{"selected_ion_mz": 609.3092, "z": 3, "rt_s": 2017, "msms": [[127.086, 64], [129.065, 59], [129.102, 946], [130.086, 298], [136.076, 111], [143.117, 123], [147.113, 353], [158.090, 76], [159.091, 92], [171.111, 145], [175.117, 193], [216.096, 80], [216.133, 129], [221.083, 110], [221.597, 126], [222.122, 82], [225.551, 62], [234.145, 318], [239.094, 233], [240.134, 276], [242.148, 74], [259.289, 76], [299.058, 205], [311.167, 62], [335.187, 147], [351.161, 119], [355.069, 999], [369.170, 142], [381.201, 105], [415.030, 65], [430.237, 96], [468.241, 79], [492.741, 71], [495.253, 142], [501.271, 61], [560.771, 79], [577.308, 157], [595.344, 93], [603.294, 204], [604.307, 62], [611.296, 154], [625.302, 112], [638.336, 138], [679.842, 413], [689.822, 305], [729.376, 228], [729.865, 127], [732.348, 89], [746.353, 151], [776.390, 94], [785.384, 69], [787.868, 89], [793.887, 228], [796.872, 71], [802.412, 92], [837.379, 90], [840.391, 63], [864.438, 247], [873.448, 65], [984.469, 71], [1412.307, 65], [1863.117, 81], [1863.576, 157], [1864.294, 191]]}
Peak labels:
147.113: y1+ +K
234.145: y2+ +S
335.187: y3+ +T
577.308: y5+ +EL
837.379: y7+ +ME
611.296: y10++ +RVE
679.842: y11++ +H
729.376: y12++ +V
793.887: y13++ +E
240.134: b2+ +[-17.0265]-QK
369.170: b3+ +E
468.241: b4+ +V
381.201: b6++ +HR
495.253: b8++ +VE
560.771: b9++ +M
625.302: b10++ +E
689.822: b11++ +E
746.353: b12++ +L
796.872: b13++ +T
840.391: b14++ +S
129.102: y1-H2O+
130.086: y1-NH3+
216.133: y2-H2O+
159.091: y3-H2O++
785.384: y13-NH3++
222.122: b2-H2O+
351.161: b3-H2O+
787.868: b13-H2O++
603.294: precursor-H2O+++
ID: [-17.0265]-QKEVHRVEMEELTSK 99%
PTMs: cyclisation to pyroglutamate on the N-terminus
Molecular formula: C77H128N22O27S
Theoretical neutral mass: 1824.9040 Da
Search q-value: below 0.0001
Protein match: Golgin subfamily A member 4 (GOLGA4, Q13439)
Taxon: Homo sapiens
Observed mass: 1824.906 Da

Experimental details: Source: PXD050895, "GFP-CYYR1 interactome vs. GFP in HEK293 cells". Species sampled: Homo sapiens. Sample details: strain: HEK293; material: cell lysate; extract: GFP-Trap affinity pull-down. Proteins were proteolysed with trypsin. Fragmentation was carried out by HCD, with Q Exactive HF-X as the instrument.